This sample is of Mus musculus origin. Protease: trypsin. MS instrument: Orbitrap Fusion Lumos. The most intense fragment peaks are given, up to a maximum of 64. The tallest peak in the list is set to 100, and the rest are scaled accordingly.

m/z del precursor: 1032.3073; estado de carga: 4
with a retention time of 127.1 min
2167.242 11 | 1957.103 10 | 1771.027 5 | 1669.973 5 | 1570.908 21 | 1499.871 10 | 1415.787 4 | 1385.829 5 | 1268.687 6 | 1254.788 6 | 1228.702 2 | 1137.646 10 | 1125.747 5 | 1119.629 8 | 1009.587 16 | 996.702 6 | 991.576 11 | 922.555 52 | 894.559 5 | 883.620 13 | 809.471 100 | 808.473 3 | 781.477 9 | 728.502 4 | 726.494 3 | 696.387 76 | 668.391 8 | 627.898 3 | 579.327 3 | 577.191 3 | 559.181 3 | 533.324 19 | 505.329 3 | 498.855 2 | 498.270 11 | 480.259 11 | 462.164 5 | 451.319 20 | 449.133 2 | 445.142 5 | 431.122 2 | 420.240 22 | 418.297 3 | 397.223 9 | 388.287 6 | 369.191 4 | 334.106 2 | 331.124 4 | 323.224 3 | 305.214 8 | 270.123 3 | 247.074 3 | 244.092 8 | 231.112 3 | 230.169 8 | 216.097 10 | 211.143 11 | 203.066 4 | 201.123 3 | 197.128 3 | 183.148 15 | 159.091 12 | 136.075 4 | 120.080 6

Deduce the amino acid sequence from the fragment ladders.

The precursor's neutral mass is 4125.200 Da, given m/z 1032.3073 and charge 4+.

y series, read from the C-terminus, beginning at water plus a proton (19.018):
y1 451.319: +432.301 = K(+304.21)
y2 883.620: +432.301 = K(+304.21)
y3 996.702: +113.082 = L/I
y4 1125.747: +129.045 = E
y5 1254.788: +129.041 = E
y6 1385.829: +131.041 = M
y7 1499.871: +114.042 = N
y8 1570.908: +71.037 = A
y9 1669.973: +99.065 = V
y10 1771.027: +101.054 = T
y11 1957.103: +186.076 = W
y13 2167.242: +210.139 = a gap that could be L/I + P
Last y -> MH+ (whole peptide): 1958.97 = an open gap

b ladder (N-terminus first), start = proton (1.007):
b1 420.240: +419.233 = D with the terminal +304.21
b2 533.324: +113.084 = L/I
b3 696.387: +163.063 = Y
b4 809.471: +113.084 = L/I
b5 922.555: +113.084 = L/I
b6 1009.587: +87.032 = S
b7 1137.646: +128.059 = Q
b8 1268.687: +131.041 = M

The complement of y 2167.242 lies 691.29 from b 1268.687: an open gap

Partial sequence: [+304.2071]-DLYLLSQM[691.29 Da][210.139 Da]WTVANMEELK[+304.2071]K[+304.2071]. Mass does not tell L from I, so L stands for either.

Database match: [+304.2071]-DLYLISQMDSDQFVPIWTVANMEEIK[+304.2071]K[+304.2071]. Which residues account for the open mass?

691.29 = DSDQFV (calculated 691.281)
210.139 = PI (calculated 210.137)
The whole peptide comes to 4125.199 Da, against 4125.200 measured.

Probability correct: 99%
What each peak is: imm F 120.080; imm Y 136.075; imm W 159.091; internal-PI-CO 183.148; internal-VP 197.128; internal-IS 201.123; internal-DS 203.066; internal-PI 211.143; internal-SQ 216.097; internal-DQ 244.092; internal-MD 247.074; whole tag 305.214; internal-SDQ 331.124; internal-MDS 334.106; internal-PIW 397.223; b1 420.240; internal-MDSD 449.133; y1 451.319; internal-SQMD 462.164; internal-PIWT 498.270; y3²⁺ 498.855; a2 505.329; b2 533.324; y5²⁺ 627.898; a3 668.391; b3 696.387; a4 781.477; b4 809.471; y2 883.620; a5 894.559; b5 922.555; b6-H2O 991.576; y3 996.702; b6 1009.587; b7-H2O 1119.629; y4 1125.747; b7 1137.646; y5 1254.788; b8 1268.687; y6 1385.829; y7 1499.871; y8 1570.908; y9 1669.973; y10 1771.027; y11 1957.103; y13 2167.242